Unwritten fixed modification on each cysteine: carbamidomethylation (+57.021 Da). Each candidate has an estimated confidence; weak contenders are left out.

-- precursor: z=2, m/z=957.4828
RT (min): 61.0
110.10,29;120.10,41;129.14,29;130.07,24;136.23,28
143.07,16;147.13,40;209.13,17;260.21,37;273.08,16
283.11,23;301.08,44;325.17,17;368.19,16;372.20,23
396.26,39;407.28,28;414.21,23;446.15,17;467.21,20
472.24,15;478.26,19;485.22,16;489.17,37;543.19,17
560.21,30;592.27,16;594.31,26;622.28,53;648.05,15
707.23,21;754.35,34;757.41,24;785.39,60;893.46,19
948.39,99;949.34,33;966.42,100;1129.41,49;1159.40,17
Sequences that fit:
* AAASLAHYYPGGYNAFIK [99%]
PTMs: none | Chemical formula: C91H128N22O24 | Theoretical neutral mass: 1912.9472 Da
Peak assignments:
110.10 H immonium
120.10 F immonium
129.14 y1-18
136.23 Y immonium
143.07 b2
147.13 y1
260.21 y2
273.08 a4
283.11 b4-18
301.08 b4
396.26 b5-18
407.28 y3
414.21 b5
467.21 b6-18
478.26 y4
485.22 b6
592.27 y5
594.31 a7
622.28 b7
754.35 b15(2+)
757.41 a8
785.39 b8
966.42 y9
1129.41 y10
1159.40 b12

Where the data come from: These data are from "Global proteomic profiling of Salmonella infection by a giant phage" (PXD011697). The sample is from Salmonella phage SPN3US. Conditions of this sample: material: cells; medium: M9CA medium with glucose. Digestion protease: trypsin. Data were collected on Orbitrap Fusion Lumos. Fragment m/z values are accurate only to about 0.5.